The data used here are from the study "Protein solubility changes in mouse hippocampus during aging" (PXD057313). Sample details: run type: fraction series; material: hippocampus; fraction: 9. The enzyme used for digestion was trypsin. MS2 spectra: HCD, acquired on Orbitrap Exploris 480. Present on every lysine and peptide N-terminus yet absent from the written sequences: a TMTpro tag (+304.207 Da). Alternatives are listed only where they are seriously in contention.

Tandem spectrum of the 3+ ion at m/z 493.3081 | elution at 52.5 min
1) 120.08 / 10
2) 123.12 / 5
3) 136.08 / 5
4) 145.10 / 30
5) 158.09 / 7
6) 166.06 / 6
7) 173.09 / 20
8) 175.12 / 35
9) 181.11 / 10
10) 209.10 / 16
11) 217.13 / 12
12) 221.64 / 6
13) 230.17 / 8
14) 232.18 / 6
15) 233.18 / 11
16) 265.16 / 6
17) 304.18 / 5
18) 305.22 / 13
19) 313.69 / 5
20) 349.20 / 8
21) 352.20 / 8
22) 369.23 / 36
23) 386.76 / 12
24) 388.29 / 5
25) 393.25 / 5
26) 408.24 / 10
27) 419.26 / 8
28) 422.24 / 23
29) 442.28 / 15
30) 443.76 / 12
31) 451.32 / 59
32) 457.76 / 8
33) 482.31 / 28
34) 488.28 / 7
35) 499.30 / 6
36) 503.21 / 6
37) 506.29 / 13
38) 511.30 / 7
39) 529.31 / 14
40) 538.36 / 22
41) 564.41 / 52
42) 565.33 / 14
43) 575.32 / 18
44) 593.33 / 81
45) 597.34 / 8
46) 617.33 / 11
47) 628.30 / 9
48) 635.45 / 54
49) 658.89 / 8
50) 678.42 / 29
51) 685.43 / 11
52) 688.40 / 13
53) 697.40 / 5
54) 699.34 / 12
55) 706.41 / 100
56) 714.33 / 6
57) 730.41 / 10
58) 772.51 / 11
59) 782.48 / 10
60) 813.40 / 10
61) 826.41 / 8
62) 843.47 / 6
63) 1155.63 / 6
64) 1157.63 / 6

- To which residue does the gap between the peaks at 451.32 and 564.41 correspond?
  The step is 113.09; leucine or isoleucine (L/I) has residue mass 113.08 and matches it.

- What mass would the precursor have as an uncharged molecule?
  1476.902 Da, obtained as 3 × (m/z − 1.00728).

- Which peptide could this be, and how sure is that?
  NSSLHALK (prob. 99%)

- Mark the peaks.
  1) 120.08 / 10 unknown
2) 123.12 / 5 unknown
3) 136.08 / 5 unknown
4) 145.10 / 30 unknown
5) 158.09 / 7 unknown
6) 166.06 / 6 unknown
7) 173.09 / 20 unknown
8) 175.12 / 35 unknown
9) 181.11 / 10 int. HA-CO
10) 209.10 / 16 int. HA
11) 217.13 / 12 unknown
12) 221.64 / 6 unknown
13) 230.17 / 8 unknown
14) 232.18 / 6 unknown
15) 233.18 / 11 unknown
16) 265.16 / 6 unknown
17) 304.18 / 5 unknown
18) 305.22 / 13 intact tag
19) 313.69 / 5 unknown
20) 349.20 / 8 unknown
21) 352.20 / 8 unknown
22) 369.23 / 36 unknown
23) 386.76 / 12 y4 2+
24) 388.29 / 5 unknown
25) 393.25 / 5 unknown
26) 408.24 / 10 unknown
27) 419.26 / 8 b1
28) 422.24 / 23 b5 2+
29) 442.28 / 15 unknown
30) 443.76 / 12 unknown
31) 451.32 / 59 y1
32) 457.76 / 8 b6 2+
33) 482.31 / 28 unknown
34) 488.28 / 7 b2-H2O
35) 499.30 / 6 unknown
36) 503.21 / 6 unknown
37) 506.29 / 13 b2
38) 511.30 / 7 unknown
39) 529.31 / 14 unknown
40) 538.36 / 22 unknown
41) 564.41 / 52 y2
42) 565.33 / 14 a3
43) 575.32 / 18 b3-H2O
44) 593.33 / 81 b3
45) 597.34 / 8 unknown
46) 617.33 / 11 unknown
47) 628.30 / 9 unknown
48) 635.45 / 54 y3
49) 658.89 / 8 unknown
50) 678.42 / 29 a4
51) 685.43 / 11 unknown
52) 688.40 / 13 b4-H2O
53) 697.40 / 5 unknown
54) 699.34 / 12 unknown
55) 706.41 / 100 b4
56) 714.33 / 6 unknown
57) 730.41 / 10 unknown
58) 772.51 / 11 y4
59) 782.48 / 10 unknown
60) 813.40 / 10 unknown
61) 826.41 / 8 unknown
62) 843.47 / 6 b5
63) 1155.63 / 6 unknown
64) 1157.63 / 6 unknown

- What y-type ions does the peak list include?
  y1, y2, y3 and y4.